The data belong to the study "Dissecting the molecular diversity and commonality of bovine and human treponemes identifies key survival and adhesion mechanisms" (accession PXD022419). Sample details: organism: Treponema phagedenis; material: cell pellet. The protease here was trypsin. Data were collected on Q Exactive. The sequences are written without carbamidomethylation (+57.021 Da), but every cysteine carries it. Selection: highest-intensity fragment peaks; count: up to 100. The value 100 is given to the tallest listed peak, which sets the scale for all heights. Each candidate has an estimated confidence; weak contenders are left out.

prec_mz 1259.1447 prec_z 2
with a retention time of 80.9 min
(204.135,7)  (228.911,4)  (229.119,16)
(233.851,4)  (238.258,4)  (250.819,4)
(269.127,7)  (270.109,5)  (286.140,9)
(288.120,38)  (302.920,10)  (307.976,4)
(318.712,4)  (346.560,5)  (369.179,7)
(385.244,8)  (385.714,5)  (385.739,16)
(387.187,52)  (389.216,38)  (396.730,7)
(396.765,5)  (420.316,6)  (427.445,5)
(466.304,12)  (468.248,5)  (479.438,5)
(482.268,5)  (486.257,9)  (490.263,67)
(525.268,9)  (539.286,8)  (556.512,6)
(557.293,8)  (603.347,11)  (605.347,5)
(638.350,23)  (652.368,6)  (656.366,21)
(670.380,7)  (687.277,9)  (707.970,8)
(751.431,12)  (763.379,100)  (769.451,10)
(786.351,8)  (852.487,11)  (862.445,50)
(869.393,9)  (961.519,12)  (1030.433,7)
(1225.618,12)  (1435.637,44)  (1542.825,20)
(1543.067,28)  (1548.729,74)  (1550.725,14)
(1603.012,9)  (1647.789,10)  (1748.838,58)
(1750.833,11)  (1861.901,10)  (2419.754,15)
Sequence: TGEVVGLLTVLDDDEVVCITGQGK
ID confidence: confident
Modified residues: only the fixed ones
Calculated mass: 2516.2680 Da
Intensity explained: 69%
Cleavages seen: 15 of 23
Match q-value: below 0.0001
Residues whose order the peaks leave open: T1-E3, G6-L7, D12-E15, G21-Q22, G23-K24
Marked peaks: 763.38 y7+; 1548.73 y14+; 490.26 y5+; 1748.84 y16+; 387.19 b4+; 862.45 y8+; 1435.64 y13+; 288.12 b3+; 389.22 y4+; 638.35 b7-H2O+; 656.37 b7+; 229.12 int. EV; 961.52 y9+; 751.43 b8-H2O+; 603.35 y6+; 852.49 b9-H2O+; 769.45 b8+; 1647.79 y15+; 525.27 b6-H2O+; 286.14 int. GEV; 486.26 b5+; 385.24 int. GLLT; 369.18 b4-H2O+; 204.14 y2+; 270.11 b3-H2O+; 468.25 b5-H2O+